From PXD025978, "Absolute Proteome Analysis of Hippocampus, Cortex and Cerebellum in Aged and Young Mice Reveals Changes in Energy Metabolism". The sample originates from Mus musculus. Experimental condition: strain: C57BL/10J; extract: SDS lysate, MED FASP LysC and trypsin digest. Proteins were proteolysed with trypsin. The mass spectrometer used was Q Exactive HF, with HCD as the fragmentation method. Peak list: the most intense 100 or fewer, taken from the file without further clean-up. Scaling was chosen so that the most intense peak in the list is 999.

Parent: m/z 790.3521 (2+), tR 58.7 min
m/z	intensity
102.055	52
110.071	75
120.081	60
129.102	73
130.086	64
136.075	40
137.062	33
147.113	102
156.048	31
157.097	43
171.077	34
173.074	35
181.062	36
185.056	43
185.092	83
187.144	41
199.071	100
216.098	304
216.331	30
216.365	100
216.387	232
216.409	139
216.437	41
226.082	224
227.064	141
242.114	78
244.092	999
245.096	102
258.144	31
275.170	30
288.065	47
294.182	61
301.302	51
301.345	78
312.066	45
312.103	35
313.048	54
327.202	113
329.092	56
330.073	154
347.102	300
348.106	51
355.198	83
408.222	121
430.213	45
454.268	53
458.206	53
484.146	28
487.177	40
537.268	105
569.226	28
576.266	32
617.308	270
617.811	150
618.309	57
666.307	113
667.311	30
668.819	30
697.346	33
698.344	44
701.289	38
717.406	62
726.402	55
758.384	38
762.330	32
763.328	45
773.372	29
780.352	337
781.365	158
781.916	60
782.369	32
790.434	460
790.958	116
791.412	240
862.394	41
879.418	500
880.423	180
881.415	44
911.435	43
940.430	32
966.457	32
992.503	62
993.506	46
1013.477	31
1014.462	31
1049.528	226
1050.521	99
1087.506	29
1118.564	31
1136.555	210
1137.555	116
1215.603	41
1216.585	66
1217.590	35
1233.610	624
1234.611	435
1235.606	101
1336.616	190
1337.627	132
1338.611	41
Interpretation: NECPSGIVNEENFK, probability 0.90
Modified residues: none
Calculated monoisotopic mass: 1578.6984 Da
Matched intensity: 70%
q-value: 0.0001
Observed mass: 1578.690 Da
Assigned peaks:
147.113	y1
294.182	y2
408.222	y3
537.268	y4
666.307	y5
780.352	y6
879.418	y7
992.503	y8
1049.528	y9
1136.555	y10
1233.610	y11
617.308	y11^2
1336.616	y12
668.819	y12^2
244.092	b2
347.102	b3
701.289	b7
129.102	y1-H2O
130.086	y1-NH3
763.328	y6-NH3
862.394	y7-NH3
1215.603	y11-H2O
1216.585	y11-NH3
226.082	b2-H2O
227.064	b2-NH3
329.092	b3-H2O
330.073	b3-NH3
216.098	a2
157.097	internal-PS-CO
185.092	internal-PS
242.114	internal-PSG
258.144	internal-SGI
327.202	internal-IVN
355.198	internal-PSGI
454.268	internal-PSGIV
487.177	internal-NEEN
102.055	imm E
120.081	imm F
245.096	b2 iso1
348.106	b3 iso1
617.811	y11^2 iso1
618.309	y11^2 iso2
667.311	y5 iso1
880.423	y7 iso1
993.506	y8 iso1
1137.555	y10 iso1
1217.590	y11-NH3 iso1
1234.611	y11 iso1
1235.606	y11 iso2
1337.627	y12 iso1